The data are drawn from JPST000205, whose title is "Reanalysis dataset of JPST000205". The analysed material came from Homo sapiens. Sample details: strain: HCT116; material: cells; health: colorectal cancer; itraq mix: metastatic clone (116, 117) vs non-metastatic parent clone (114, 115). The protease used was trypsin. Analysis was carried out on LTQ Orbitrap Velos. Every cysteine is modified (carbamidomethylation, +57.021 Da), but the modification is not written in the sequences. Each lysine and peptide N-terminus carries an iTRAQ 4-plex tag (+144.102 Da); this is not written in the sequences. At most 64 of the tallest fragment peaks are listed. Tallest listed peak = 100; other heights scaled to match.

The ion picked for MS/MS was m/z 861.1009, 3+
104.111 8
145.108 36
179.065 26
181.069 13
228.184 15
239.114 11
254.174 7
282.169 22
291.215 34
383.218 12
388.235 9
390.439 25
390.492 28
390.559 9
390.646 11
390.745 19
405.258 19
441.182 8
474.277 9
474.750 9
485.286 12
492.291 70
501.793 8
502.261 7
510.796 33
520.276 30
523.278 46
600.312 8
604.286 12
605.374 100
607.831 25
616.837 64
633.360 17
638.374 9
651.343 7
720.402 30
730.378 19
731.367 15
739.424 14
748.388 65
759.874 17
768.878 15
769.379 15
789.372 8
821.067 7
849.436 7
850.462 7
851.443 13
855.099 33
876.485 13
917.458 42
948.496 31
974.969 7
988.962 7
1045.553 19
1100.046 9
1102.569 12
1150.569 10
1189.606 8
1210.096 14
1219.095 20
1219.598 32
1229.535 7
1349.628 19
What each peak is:
whole tag 145.11
internal TH 239.11
a1 254.17
b1 282.17
y1 291.22
b2 383.22
y2-NH3 388.24
y2 405.26
internal PPMD 441.18
y3-H2O 474.28
y7^2 474.75
internal DKP 485.29
y3 492.29
b6-H2O^2 501.79
b3-H2O 502.26
b6^2 510.80
b3 520.28
y8^2 523.28
internal DKPD 600.31
y4 605.37
b8-H2O^2 607.83
b8^2 616.84
b4 633.36
internal HIDK 638.37
y5 720.40
b5-H2O 730.38
b10-H2O^2 731.37
b5 748.39
b11-H2O^2 759.87
b11^2 768.88
b11^2 isotope 769.38
y6 851.44
precursor-H2O^3 855.10
y14^2 917.46
y7 948.50
y15^2 974.97
b15^2 988.96
y8 1045.55
y17^2 1100.05
y9 1102.57
y18^2 1150.57
y10 1189.61
y11 1349.63
Top candidate: HTHIDKPDCSGPPMDISNK (confident)
Formula: C101[13C]9H177N30[15N]3O34S2
Theoretical neutral mass: 2580.2790 Da
Bonds covered: 17 of 18
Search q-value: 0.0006
Protein match: Transmembrane 9 superfamily member 2 (TM9SF2, Q99805)
Organism: Homo sapiens
Neutral mass: 2580.281 Da
Stretches of unproven order: P7-D8